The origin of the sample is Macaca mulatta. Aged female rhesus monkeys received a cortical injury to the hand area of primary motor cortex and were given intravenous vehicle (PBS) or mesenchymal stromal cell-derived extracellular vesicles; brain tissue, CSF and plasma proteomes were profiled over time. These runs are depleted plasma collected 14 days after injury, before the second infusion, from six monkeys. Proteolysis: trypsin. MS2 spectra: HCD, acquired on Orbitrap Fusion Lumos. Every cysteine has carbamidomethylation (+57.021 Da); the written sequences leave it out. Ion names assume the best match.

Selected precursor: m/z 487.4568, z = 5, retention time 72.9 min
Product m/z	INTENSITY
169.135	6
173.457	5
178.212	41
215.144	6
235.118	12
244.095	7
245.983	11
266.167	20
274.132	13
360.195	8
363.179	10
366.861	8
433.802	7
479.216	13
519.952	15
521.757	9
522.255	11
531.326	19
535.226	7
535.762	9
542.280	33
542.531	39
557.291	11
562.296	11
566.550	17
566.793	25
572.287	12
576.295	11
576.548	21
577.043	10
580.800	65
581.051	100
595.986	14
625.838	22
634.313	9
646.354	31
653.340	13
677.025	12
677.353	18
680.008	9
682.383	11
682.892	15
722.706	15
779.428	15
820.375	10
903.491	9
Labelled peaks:
ion	m/z
internal AGD	244.095
y4²⁺	266.167
internal GPHA	363.179
y13³⁺	519.952
y4	531.326
b11²⁺	535.762
y15³⁺	595.986
y10²⁺	625.838
y5	646.354
y17³⁺	653.340
y18³⁺	677.025
y18³⁺ 13C	677.353
y11²⁺	682.383
y19³⁺	722.706
y13²⁺	779.428
y7	903.491
Peptide matches:
  LGPHAGDVEGHLSFLEKDLRDK	good, 90%
Molecular formula: C107H169N31O34
Theoretical neutral mass: 2432.2448 Da
Mass error: +1.1 ppm
Explained intensity: 30%
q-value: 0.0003
Precursor neutral mass: 2432.248 Da
Order not shown by the fragments: L1-P3, G6-D7, V8-E9, G10-H11, S13-L15, E16-K17, L19-K22